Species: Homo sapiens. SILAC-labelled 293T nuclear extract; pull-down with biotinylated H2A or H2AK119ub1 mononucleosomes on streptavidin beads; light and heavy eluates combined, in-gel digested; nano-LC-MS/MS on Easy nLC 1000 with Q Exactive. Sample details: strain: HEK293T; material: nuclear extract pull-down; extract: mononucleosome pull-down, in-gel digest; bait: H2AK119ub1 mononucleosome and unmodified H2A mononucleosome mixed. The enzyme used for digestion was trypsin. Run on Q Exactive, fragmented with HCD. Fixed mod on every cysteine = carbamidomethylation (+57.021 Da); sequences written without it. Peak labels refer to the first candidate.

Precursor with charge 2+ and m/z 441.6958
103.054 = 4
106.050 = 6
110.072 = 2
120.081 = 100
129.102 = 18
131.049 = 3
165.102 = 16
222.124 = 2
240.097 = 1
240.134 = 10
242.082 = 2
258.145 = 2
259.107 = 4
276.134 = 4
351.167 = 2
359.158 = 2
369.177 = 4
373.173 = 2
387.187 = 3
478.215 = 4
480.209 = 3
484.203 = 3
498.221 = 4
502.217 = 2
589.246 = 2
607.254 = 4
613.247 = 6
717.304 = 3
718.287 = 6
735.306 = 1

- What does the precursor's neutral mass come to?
  The value is 881.377 Da, the product of (m/z − 1.00728) and 2.

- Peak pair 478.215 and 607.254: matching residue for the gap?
  Spacing 129.039 -> glutamate (E), residue mass 129.043.

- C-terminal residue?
  Residue: serine (S).

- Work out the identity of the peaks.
  106.050 y1+, 478.215 y4+, 607.254 y5+, 735.306 y6+, 276.134 b2+, 589.246 y5-H2O+, 717.304 y6-H2O+, 718.287 y6-NH3+, 359.158 y6-H2O++, 259.107 b2-NH3+, 240.134 internal-EK-H2O, 258.145 internal-EK, 369.177 internal-EKE-H2O, 373.173 internal-KED, 387.187 internal-EKE, 502.217 internal-EKED, 120.081 imm. F

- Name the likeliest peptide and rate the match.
  FQEKEDS
Chance of being right: 0.99

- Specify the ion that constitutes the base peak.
  m/z 120.081 is imm. F: the immonium ion of phenylalanine.

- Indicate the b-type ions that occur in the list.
  b2.

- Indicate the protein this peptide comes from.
  DNA-directed RNA polymerase I subunit RPA12 (POLR1H, Q9P1U0), residues 120 to 126.